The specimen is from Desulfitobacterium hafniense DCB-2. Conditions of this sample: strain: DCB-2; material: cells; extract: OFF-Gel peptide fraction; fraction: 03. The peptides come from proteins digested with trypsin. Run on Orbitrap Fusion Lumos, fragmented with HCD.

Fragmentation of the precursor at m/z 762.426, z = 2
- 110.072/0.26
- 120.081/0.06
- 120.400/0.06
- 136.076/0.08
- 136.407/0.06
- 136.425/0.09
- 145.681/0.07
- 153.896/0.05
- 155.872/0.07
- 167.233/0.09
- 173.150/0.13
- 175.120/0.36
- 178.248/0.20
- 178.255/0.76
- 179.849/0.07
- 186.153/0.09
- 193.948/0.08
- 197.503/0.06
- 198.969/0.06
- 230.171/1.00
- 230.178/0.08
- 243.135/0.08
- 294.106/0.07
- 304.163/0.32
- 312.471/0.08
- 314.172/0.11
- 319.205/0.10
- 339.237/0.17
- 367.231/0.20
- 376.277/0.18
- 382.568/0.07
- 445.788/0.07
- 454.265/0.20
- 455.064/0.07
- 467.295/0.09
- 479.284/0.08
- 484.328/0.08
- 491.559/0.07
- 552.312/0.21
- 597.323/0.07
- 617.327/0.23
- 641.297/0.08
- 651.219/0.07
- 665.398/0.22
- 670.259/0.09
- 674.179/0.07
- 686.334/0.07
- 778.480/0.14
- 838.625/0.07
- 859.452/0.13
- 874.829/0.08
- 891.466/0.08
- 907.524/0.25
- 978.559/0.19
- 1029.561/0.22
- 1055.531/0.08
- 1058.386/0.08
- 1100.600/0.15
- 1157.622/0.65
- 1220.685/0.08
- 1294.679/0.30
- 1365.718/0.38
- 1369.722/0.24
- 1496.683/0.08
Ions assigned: y1+ +R 175.120, y2+ +E 304.163, y5+ +AIE 617.327, y7+ +IE 859.452, y9+ +GI 1029.561, y10+ +A 1100.600, y11+ +G 1157.622, b1+ +[TMT6plex]-H 367.231, b4+ +GAG 552.312, b5+ +I 665.398, b6+ +I 778.480, b7+ +E 907.524, b7++ 454.265, b8+ +A 978.559, b10+ +IE 1220.685, a1+ 339.237, a3+ 467.295, int. IE 243.135, int. IEA 314.172, H immonium 110.072, whole tag 230.171
ID: [TMT6plex]-HGAGIIEAIEER
Conf.: almost certain
Chemical formula: C63[13C]4H111N18[15N]O21
Calculated mass: 1522.8306 Da
Bonds covered: 10 of 11
Protein match: Transcriptional regulator, CarD family (Dhaf_0392, B8G1T6)
Order taken from the database: I9-E10